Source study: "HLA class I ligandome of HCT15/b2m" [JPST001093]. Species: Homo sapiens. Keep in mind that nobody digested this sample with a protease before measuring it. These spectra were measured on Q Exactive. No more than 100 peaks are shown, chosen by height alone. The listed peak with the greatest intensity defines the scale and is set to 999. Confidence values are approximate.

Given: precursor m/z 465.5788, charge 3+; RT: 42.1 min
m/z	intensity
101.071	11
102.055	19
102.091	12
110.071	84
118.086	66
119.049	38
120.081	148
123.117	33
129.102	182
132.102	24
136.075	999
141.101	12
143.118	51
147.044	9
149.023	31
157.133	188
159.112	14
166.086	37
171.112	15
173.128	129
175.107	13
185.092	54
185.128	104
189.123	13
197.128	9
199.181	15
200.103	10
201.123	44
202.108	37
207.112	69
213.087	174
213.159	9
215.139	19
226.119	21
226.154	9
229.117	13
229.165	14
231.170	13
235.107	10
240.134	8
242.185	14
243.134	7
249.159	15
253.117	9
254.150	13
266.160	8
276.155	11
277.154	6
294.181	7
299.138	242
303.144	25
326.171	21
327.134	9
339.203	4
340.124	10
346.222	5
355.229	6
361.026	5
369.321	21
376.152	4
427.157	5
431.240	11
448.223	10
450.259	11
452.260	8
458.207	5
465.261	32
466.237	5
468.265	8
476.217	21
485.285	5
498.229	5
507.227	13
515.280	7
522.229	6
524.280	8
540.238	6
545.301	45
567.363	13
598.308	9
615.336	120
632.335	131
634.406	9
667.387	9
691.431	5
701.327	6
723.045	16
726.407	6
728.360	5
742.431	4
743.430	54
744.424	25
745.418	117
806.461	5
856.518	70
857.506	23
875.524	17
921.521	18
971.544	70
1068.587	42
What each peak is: 166.09 (y1 +F); 303.14 (y2 +H); 615.34 (y5 +GRV); 743.43 (y6 +K); 856.52 (y7 +L); 971.54 (y8 +D); 1068.59 (y9 +P); 327.13 (b2 +YY); 598.31 (y5-NH3); 726.41 (y6-NH3); 299.14 (a2); 185.09 (internal PD-CO); 201.12 (internal DL-CO); 213.09 (internal PD); 229.12 (internal DL); 242.19 (internal LK); 326.17 (internal PDL); 376.15 (internal YPD); 450.26 (internal GRVH); 667.39 (internal PDLKGR); 110.07 (imm H); 120.08 (imm F); 136.08 (imm Y)
Call: YYPDLKGRVHF
Confidence in the match: 99%
Chemical formula: C67H95N17O16
Monoisotopic mass: 1393.7143 Da
Precursor error: +0.2 ppm
Matched intensity: 54%
Cleavages seen: 7 of 10
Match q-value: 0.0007
From protein: Coxsackievirus and adenovirus receptor (CXADR, P78310)
Measured neutral mass: 1393.715 Da
Residues the ladder does not order: G7-V9